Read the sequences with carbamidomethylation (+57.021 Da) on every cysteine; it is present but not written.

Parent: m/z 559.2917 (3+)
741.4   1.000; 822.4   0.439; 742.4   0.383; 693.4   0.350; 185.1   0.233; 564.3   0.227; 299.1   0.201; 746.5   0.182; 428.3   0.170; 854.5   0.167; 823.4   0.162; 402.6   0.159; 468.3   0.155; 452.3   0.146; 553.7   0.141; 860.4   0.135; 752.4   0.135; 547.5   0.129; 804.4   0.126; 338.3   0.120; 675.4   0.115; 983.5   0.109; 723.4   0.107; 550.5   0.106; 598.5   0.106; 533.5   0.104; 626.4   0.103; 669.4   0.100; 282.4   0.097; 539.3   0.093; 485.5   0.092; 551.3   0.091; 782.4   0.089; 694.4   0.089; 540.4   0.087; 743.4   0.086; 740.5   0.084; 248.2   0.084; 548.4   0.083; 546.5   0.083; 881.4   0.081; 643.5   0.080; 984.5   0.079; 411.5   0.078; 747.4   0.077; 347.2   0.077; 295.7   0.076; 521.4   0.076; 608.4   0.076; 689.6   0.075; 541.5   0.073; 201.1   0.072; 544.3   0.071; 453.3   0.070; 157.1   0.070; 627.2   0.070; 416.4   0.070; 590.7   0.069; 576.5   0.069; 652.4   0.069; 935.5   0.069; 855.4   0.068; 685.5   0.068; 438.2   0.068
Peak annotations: 185.1 = y1; 299.1 = y2; 428.3 = y3; 564.3 = y4; 693.4 = y5; 347.2 = y5++; 822.4 = y6; 935.5 = y7; 468.3 = y7++; 438.2 = b4; 539.3 = b5; 626.4 = b6; 741.4 = b7; 854.5 = b8; 983.5 = b9; 689.6 = b12++; 675.4 = y5-H2O; 804.4 = y6-H2O; 608.4 = b6-H2O; 723.4 = b7-H2O; 746.5 = b13++ or y13-H2O++; 694.4 = y5 isotope; 742.4 = b7 isotope; 823.4 = y6 isotope; 855.4 = b8 isotope; 984.5 = b9 isotope
Candidate: R(+10.01)LASTSDIEEK(+8.01)ENR(+10.01)
Estimated probability: 99%
Modified residues: a heavy SILAC label on R1, a heavy SILAC label on K11 and a heavy SILAC label on R14
Error: +0.1 ppm
Explained intensity: 58%
Bond coverage: 10 of 13
Protein: Protein phosphatase 1 regulatory subunit 12A (PPP1R12A, O14974)
Organism: Homo sapiens
Neutral mass: 1674.853 Da

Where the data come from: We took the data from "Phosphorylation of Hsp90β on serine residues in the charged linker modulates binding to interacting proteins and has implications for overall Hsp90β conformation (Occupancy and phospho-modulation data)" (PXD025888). This one is from Homo sapiens. Data were collected on Orbitrap Fusion. Fragment m/z values are accurate only to about 0.5.